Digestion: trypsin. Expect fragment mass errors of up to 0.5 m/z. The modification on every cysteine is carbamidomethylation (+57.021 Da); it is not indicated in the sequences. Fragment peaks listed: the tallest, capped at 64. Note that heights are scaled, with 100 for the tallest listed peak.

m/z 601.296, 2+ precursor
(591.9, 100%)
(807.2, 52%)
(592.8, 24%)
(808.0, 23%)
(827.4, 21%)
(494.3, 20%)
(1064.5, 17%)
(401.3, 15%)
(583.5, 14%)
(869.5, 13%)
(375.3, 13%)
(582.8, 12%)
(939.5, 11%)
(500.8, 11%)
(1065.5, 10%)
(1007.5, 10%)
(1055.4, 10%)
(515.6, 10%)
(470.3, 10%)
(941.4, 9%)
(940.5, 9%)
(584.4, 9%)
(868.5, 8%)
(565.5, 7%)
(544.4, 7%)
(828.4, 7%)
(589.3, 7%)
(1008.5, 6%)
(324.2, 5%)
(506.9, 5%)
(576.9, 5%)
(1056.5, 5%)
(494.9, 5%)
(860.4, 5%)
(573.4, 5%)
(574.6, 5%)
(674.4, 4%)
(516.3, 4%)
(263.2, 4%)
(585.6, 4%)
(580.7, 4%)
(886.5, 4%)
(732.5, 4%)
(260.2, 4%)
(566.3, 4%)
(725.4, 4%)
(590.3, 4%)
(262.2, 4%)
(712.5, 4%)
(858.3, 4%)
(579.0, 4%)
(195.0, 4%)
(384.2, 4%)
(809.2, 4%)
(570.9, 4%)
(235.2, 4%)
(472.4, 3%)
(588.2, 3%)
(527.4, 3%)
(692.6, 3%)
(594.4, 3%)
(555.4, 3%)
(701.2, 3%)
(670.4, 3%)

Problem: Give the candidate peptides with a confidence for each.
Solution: HGFQELDLDK
Certainty: 99%

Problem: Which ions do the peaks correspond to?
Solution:
262.2  y2+
375.3  y3+
732.5  y6+
860.4  y7+
1007.5  y8+
1064.5  y9+
195.0  b2+
470.3  b4+
827.4  b7+
1055.4  b9+
324.2  b3-H2O+
591.9  precursor-H2O++
828.4  b7+ iso1
1008.5  y8+ iso1
1056.5  b9+ iso1
1065.5  y9+ iso1

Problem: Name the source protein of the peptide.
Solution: Mitochondrial fission factor-like protein B (CGI_10003608, K1QJ41), residues 475 to 484 (other genes whose proteins hold it: 4).

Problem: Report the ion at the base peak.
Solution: The peak at m/z 591.9 comes from precursor-H2O++, that is, the whole peptide after loss of water.